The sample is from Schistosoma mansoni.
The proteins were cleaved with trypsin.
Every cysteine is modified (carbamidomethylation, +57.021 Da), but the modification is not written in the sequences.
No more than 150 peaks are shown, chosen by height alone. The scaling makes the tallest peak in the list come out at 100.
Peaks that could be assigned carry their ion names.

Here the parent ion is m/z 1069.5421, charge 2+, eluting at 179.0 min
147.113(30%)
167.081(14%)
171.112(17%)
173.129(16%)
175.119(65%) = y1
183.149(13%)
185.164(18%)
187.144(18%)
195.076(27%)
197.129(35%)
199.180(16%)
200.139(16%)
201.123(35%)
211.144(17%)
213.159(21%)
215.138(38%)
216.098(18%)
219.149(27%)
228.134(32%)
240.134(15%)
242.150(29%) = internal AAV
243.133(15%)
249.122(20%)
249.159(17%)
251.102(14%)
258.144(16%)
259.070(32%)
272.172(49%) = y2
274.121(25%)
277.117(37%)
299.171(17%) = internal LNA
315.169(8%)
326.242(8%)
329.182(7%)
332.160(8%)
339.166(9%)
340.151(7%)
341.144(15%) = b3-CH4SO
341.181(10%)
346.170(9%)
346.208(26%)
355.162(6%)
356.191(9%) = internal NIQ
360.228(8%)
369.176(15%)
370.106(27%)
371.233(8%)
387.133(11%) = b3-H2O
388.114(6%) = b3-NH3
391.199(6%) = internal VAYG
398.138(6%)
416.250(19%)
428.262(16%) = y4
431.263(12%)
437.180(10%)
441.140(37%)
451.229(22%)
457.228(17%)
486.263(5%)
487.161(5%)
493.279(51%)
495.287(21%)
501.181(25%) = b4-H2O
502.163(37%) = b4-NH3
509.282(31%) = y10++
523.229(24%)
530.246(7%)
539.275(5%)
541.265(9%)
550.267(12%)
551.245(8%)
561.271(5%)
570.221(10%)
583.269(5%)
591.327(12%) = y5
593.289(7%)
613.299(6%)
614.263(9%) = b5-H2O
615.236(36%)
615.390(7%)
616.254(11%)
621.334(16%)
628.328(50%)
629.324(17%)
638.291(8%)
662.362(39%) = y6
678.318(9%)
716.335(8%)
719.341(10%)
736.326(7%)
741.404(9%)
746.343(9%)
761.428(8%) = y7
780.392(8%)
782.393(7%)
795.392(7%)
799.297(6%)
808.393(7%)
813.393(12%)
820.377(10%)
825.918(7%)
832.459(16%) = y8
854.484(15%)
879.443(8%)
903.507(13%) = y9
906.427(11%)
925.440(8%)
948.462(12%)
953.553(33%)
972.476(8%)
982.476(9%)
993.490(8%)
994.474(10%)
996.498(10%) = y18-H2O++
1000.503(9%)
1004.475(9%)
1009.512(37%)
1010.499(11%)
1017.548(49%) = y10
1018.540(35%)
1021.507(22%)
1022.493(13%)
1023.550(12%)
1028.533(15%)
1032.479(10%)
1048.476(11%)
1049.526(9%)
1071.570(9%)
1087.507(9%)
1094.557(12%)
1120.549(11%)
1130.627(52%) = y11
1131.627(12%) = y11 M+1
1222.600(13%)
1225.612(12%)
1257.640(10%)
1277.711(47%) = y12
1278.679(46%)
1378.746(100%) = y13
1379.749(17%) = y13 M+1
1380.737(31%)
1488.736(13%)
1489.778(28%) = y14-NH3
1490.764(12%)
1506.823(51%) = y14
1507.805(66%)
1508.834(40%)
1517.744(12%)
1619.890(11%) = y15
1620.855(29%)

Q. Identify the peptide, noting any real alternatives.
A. QM[Oxidation]ENIQTFLNAAVAYGVPR
Reliability: 99%

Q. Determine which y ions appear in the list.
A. y1, y2, y4, y5, y6, y7, y8, y9, y10, y11, y12, y13, y14 and y15.

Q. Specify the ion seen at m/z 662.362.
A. At m/z 662.362 the ion is y6, which denotes the last 6 residues (AYGVPR), charge 1+.

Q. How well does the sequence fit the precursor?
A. The m/z calculates to 1069.5386, so the error is +3.3 ppm.